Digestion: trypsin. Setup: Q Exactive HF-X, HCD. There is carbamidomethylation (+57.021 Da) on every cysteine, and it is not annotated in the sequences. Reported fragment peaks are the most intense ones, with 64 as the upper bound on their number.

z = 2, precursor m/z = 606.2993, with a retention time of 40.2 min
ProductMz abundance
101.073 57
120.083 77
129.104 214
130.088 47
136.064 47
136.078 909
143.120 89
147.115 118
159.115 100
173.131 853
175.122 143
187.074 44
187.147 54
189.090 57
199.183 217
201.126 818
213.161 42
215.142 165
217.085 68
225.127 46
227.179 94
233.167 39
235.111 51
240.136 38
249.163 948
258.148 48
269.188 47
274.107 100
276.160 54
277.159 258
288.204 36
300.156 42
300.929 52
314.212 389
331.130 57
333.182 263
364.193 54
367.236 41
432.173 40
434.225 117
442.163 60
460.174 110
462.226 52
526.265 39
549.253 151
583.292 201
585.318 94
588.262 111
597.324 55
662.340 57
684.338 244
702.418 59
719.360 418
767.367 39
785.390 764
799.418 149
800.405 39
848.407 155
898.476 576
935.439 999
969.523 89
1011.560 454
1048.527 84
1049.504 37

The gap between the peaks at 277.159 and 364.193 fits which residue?
gap=87.034; residue=serine (S); residue mass=87.032

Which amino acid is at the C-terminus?
Arginine, symbol R.

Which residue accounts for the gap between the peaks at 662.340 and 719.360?
That is a gap of 57.020, so it matches glycine (G) (residue mass 57.021).

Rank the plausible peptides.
{"YLSEGIDCVR": 0.99}

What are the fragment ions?
y1: 175.12
y3: 434.23
y4: 549.25
y5: 662.34
y6: 719.36
y7: 848.41
y8: 935.44
y9: 1048.53
b2: 277.16
b3: 364.19
a2: 249.16
internal SEG: 274.11
immonium Y: 136.08